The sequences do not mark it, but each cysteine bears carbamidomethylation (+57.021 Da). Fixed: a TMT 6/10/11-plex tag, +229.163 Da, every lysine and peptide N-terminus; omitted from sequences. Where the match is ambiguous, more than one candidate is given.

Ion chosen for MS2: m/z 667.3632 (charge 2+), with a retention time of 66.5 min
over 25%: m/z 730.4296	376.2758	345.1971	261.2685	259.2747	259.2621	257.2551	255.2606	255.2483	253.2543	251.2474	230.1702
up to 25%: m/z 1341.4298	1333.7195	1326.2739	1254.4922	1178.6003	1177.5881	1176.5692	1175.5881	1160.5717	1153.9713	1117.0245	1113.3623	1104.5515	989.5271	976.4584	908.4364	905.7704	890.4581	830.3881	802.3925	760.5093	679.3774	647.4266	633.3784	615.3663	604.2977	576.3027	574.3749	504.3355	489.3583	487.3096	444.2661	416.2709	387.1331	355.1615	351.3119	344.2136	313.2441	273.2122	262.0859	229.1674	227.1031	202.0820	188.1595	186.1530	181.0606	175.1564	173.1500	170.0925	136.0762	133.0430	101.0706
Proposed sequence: DVCPEQK
Match confidence: 99%
Elemental formula: C51[13C]8H98N12[15N]2O18S; Theoretical neutral mass: 1332.7113 Da; Explained intensity: 28%; Bond coverage: 6 of 6; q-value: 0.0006; Protein match: ABC-type glutathione-S-conjugate transporter (MGAL_10B021373, A0A8B6GJ30); Residues: 246-252; Measured neutral mass: 1332.712 Da; Order taken from the database: none
Fragment matches: 101.0706 = immonium Q, 133.0430 = immonium C(cam), 230.1702 = whole tag, 345.1971 = b1, 376.2758 = y1, 416.2709 = a2, 444.2661 = b2, 487.3096 = y2-NH3, 504.3355 = y2, 576.3027 = a3, 604.2977 = b3, 615.3663 = y3-H2O, 633.3784 = y3, 730.4296 = y4, 802.3925 = a5, 830.3881 = b5, 890.4581 = y5, 989.5271 = y6, 1333.7195 = parent

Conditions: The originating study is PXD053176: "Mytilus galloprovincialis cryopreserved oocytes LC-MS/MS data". Sample: Mytilus galloprovincialis. Experimental condition: material: oocytes; multiplexed conditions: seawater control, DMSO 1.5 M, ethylene glycol 1.5 M, each cryoprotectant with flash freezing or monitored slow freezing; fraction: 2. The proteins underwent trypsin digestion. The mass spectrometer was LTQ Orbitrap Elite.